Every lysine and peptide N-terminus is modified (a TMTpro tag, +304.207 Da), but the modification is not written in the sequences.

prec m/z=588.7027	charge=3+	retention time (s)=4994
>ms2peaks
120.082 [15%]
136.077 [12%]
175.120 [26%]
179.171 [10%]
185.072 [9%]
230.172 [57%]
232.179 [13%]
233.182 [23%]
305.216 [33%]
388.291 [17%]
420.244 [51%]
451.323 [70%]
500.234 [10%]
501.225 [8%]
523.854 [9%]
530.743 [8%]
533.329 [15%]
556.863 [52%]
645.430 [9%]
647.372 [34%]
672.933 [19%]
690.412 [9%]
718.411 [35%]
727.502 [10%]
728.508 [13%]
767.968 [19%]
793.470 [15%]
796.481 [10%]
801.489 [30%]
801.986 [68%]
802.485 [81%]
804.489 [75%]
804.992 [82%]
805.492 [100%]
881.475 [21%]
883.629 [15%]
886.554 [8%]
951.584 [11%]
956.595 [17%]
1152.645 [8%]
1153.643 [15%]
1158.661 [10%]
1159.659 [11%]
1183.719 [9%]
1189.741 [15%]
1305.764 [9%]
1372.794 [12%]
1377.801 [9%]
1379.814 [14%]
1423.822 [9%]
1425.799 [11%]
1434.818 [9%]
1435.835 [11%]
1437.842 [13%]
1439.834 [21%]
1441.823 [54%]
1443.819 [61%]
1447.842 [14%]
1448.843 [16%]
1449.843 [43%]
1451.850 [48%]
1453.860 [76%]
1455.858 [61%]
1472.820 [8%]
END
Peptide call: DLNAYKK
Chance of being right: 99%
PTMs: only the fixed ones
Elemental formula: C62[13C]21H137N13[15N]6O21
Explained intensity: 19%
Species: Mus musculus
Neutral mass: 1763.086 Da
What each peak is: {"451.32": "y1", "883.63": "y2", "523.85": "y3++", "672.93": "y6++", "420.24": "b1", "533.33": "b2", "647.37": "b3", "718.41": "b4", "881.48": "b5", "690.41": "a4", "136.08": "immonium Y", "305.22": "tag ion"}

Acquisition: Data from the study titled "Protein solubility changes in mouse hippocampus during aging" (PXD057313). The biological source of the sample is Mus musculus. Recorded for this sample: run type: fraction series; material: hippocampus; fraction: 11. Digestion: trypsin. The measurements used Orbitrap Exploris 480 as the mass spectrometer and HCD for fragmentation.